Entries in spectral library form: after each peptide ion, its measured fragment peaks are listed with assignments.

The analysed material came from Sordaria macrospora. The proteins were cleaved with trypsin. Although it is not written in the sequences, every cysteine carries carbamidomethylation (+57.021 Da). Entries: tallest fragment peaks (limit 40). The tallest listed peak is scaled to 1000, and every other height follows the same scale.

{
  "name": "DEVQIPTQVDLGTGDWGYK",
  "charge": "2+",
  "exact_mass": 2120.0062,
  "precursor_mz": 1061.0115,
  "msms": [[214.155, 68, "internal-QI-CO"], [217.082, 81, "a2"], [228.134, 304, "internal-VQ"], [242.150, 45, "internal-QI"], [245.076, 573, "b2"], [316.148, 39, "a3"], [327.167, 46, "internal-PTQ"], [339.167, 32], [344.145, 501, "b3"], [361.171, 96], [426.238, 44], [444.209, 55, "a4"], [454.197, 39, "b4-H2O"], [472.204, 485, "b4"], [486.221, 41], [540.263, 35], [541.264, 82, "internal-PTQVD"], [553.277, 137, "y4"], [557.295, 36, "a5"], [568.267, 48, "b5-NH3"], [585.287, 172, "b5"], [654.347, 37, "internal-PTQVDL"], [725.323, 67, "y6"], [769.371, 61], [825.904, 39], [826.378, 64, "y7"], [883.395, 220, "y8"], [984.464, 104], [996.478, 213, "y9"], [1111.501, 203, "y10"], [1210.583, 73, "y11"], [1211.574, 111], [1321.605, 45, "y12-NH3"], [1440.680, 41], [1518.719, 91, "y14-H2O"], [1519.722, 93, "y14-H2O isotope"], [1536.734, 902, "y14"], [1537.737, 1000, "y14 isotope"], [1538.709, 137], [1649.830, 67, "y15"]]
}
Confidence: very strong

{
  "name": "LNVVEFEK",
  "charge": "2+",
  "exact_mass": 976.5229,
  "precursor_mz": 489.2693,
  "msms": [[72.081, 83, "immonium V"], [84.081, 54, "immonium K-NH3"], [86.097, 1000, "immonium L/I"], [88.039, 112], [129.102, 109, "y1-H2O"], [130.086, 103, "y1-NH3"], [147.113, 251, "y1"], [183.112, 189], [185.056, 46], [186.123, 51, "internal-NV-CO"], [195.039, 33], [199.144, 51, "internal-VV"], [211.108, 160, "b2-NH3"], [214.117, 43, "internal-NV"], [228.134, 607, "b2"], [229.118, 47, "internal-VE"], [230.076, 53], [249.123, 39, "internal-EF-CO"], [258.145, 84, "y2-H2O"], [260.196, 38], [276.154, 94, "y2"], [277.117, 65, "internal-EF"], [282.181, 124], [327.201, 63, "b3"], [328.186, 39, "internal-VVE"], [345.102, 34], [381.249, 177], [399.270, 86], [413.169, 44], [423.224, 185, "y3"], [456.318, 43], [520.319, 91], [534.257, 125, "y4-H2O"], [552.266, 277, "y4"], [633.401, 38], [651.334, 361, "y5"], [748.420, 46], [750.402, 293, "y6"], [847.415, 46, "y7-NH3"], [864.447, 141, "y7"]]
}
Confidence: very strong